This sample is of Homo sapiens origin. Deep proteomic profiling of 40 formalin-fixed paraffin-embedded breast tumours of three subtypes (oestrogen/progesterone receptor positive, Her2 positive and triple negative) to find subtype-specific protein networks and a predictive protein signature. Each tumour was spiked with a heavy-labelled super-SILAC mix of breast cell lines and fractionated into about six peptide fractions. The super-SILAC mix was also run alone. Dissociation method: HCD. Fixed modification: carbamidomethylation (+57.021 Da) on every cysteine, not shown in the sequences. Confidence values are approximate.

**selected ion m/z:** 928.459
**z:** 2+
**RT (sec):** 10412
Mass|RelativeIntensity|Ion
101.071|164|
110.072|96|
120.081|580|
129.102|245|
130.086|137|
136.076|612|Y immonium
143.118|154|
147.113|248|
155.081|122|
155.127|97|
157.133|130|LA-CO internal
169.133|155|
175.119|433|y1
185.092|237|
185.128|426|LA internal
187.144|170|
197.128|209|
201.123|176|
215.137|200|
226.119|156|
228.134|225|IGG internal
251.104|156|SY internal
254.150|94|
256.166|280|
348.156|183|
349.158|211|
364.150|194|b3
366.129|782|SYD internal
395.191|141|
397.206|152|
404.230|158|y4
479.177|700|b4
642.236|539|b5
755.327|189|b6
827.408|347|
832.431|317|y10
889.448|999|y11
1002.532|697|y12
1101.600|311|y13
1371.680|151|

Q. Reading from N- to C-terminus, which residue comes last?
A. R, that is, arginine.

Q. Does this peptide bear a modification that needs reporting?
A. Yes, list acetylation on the N-terminus.

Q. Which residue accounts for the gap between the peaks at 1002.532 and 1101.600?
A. Between the peaks lies a gap of 99.068, matching valine (V), for which the residue mass is 99.068.

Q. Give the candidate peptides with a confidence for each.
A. [+42.0106]-ASYDYLVIGGGSGGLASAR
Confidence in the match: good, 90%

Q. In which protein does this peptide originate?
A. Glutathione reductase, mitochondrial (GSR, P00390), residues 63 to 81.

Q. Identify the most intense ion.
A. m/z 889.448 is due to y11, that is, the last 11 residues (GGGSGGLASAR), charge 1+.